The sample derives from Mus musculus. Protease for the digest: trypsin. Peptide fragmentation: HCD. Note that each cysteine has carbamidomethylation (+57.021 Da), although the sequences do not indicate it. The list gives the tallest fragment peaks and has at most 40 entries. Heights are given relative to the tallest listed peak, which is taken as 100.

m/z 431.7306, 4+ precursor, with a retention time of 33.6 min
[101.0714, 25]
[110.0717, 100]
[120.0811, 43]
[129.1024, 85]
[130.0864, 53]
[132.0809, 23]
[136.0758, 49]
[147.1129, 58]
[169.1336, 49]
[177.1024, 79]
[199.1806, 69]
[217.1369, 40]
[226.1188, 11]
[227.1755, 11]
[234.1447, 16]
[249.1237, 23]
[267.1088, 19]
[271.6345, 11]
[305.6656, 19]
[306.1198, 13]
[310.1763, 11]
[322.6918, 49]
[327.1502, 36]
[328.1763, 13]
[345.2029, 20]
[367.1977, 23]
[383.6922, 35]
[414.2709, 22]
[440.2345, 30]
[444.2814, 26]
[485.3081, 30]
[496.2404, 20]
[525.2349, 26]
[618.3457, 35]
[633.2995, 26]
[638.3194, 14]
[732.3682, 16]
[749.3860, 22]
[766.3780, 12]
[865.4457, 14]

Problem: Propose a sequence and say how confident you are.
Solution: {"LICRAHQLVHEGYK": "99%"}

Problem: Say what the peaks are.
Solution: {"Q immonium": 101.07, "H immonium": 110.07, "y1-H2O": 129.10, "y1-NH3": 130.09, "Y immonium": 136.08, "y1": 147.11, "a2": 199.18, "b2": 227.18, "y2": 310.18, "y3": 367.20, "b7^2+": 440.23, "y4": 496.24, "int(CRAH)": 525.23, "y5": 633.30, "y6": 732.37}

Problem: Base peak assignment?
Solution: Assignment for m/z 110.0717: H immonium, i.e. the immonium ion of histidine.

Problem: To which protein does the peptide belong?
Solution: Serine/threonine-protein phosphatase 6 catalytic subunit (Ppp6c, Q9CQR6), residues 232 to 245.